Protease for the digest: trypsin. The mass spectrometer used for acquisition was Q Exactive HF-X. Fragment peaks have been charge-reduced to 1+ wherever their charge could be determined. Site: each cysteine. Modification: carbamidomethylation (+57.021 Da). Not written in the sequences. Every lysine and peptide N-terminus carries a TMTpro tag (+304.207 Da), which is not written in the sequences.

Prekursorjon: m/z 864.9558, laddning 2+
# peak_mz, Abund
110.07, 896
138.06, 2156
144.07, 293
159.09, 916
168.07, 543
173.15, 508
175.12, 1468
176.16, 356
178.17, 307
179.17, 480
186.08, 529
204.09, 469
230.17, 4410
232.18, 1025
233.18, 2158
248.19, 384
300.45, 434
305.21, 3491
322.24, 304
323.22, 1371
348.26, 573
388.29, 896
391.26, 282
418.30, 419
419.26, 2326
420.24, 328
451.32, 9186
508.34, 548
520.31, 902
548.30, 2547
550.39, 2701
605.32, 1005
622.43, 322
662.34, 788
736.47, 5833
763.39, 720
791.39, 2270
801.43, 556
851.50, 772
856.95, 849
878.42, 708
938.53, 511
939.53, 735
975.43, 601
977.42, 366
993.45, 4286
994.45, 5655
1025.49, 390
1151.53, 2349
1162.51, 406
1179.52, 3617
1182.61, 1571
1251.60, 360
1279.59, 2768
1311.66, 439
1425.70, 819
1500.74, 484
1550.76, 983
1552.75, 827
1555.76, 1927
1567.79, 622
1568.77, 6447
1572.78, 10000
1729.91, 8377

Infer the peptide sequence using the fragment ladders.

The precursor at m/z 864.9558 with charge 2+ has a neutral mass of 1727.897 Da.

y-ion ladder, read starting at the C-terminus, from H2O plus a proton (19.018):
y1 451.32: +432.30 = K(+304.21)
y2 550.39: +99.07 = V
y3 736.47: +186.08 = W
y4 851.50: +115.03 = D
y5 938.53: +87.03 = S
Difference between MH+ and the last y ion: 790.37 = a gap (residues unknown)

We read the b series from the N-terminus, starting from a proton (1.007):
b1 419.26: +418.25 = N with the terminal +304.21
b2 548.30: +129.04 = E
b3 605.32: +57.02 = G
b4 662.34: +57.02 = G
b5 791.39: +129.05 = E
b6 878.42: +87.03 = S
b7 993.45: +115.03 = D
b8 1179.52: +186.07 = W
Subtract the last b ion from the whole peptide (MH+, less water): 531.37 = a gap (could be K(+304.21) + V, in either order)

The peptide NEGGESDWVK is the match, with a theoretical mass of 1727.898 Da.

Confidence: 0.99
Marked peaks: 159.09 Imm-W, 305.21 tag ion, 391.26 a1, 419.26 b1, 451.32 y1, 520.31 a2, 548.30 b2, 550.39 y2, 605.32 b3, 662.34 b4, 736.47 y3, 763.39 a5, 791.39 b5, 851.50 y4, 878.42 b6, 938.53 y5, 975.43 b7-18, 993.45 b7, 1151.53 a8, 1162.51 b8-17, 1179.52 b8